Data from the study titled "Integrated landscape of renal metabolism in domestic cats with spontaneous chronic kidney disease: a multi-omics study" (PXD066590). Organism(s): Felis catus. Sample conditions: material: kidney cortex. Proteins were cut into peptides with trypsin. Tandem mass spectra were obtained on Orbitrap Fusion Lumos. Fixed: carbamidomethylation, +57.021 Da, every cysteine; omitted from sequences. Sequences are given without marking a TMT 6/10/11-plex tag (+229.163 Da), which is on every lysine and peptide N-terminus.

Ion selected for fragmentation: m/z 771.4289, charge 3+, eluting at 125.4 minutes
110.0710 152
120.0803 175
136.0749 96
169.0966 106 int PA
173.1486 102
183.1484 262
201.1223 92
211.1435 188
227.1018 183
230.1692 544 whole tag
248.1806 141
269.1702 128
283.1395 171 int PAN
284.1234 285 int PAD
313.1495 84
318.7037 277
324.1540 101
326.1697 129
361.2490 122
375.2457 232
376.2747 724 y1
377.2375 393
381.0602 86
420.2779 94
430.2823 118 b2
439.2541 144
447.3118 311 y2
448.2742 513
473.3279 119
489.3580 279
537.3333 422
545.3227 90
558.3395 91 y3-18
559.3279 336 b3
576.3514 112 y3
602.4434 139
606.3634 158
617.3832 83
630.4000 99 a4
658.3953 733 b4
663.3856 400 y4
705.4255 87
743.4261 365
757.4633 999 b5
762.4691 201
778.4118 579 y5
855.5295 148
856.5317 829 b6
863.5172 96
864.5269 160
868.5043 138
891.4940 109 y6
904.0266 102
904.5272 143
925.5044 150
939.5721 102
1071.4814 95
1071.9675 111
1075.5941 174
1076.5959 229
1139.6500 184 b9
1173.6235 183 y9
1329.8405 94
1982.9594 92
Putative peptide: TVEVVVPADPANLDSEAK (confidence 0.99)
Modified residues: only the fixed ones | Calculated mass: 2311.2677 Da | Precursor error: -1.2 ppm | Share of listed intensity explained: 48% | Bond coverage: 12 of 17 | Organism: Felis catus
Likely also present: LGHVLVVDEADKAPTNVTCILK, charge 4, m/z 770.70; its peaks: y2 at 489.3580 | b3 at 537.3333 | y3 at 602.4434 | y4 at 762.4691 | y5 at 863.5172